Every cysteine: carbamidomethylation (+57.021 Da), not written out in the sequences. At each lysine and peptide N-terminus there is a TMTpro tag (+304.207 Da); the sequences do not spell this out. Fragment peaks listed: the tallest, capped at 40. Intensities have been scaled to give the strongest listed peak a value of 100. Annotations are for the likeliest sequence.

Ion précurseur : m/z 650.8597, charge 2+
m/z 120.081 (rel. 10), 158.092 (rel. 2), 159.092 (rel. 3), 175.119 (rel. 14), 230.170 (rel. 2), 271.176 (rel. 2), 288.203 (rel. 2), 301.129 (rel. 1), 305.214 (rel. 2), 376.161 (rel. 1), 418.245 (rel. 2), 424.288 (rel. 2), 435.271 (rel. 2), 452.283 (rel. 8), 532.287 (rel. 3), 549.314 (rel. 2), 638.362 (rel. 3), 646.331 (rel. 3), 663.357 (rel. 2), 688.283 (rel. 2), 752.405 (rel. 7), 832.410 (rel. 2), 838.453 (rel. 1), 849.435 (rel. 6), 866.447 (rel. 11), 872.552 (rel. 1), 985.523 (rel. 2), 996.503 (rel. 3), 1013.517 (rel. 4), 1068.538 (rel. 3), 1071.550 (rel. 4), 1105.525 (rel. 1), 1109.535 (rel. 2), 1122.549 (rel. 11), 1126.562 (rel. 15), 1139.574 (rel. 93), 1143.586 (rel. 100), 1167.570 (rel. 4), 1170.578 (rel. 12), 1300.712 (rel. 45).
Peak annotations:
m/z 120.081: imm F
m/z 158.092: y_1-NH3
m/z 159.092: imm W
m/z 175.119: y_1
m/z 271.176: y_2-NH3
m/z 288.203: y_2
m/z 305.214: cleaved tag
m/z 376.161: NNF internal
m/z 418.245: y_3-NH3
m/z 424.288: a_1
m/z 435.271: y_3
m/z 452.283: b_1
m/z 532.287: y_4-NH3
m/z 549.314: y_4
m/z 638.362: b_2
m/z 646.331: y_5-NH3
m/z 663.357: y_5
m/z 752.405: b_3
m/z 832.410: y_6-NH3
m/z 838.453: a_4
m/z 849.435: y_6
m/z 866.447: b_4
m/z 985.523: a_5
m/z 1013.517: b_5
m/z 1300.712: p
Candidate peptides:
1) FWNNFLR	99%
Formula: C57[13C]7H90N14[15N]2O13 | Monoisotopic mass: 1299.7049 Da | Error: -0.0 ppm | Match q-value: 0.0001 | Measured neutral mass: 1299.705 Da

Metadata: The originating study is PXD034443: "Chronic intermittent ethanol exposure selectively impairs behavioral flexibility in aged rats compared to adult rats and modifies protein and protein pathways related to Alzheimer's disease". Sample species: Rattus norvegicus. Enzyme: trypsin. MS/MS acquired on Q Exactive HF.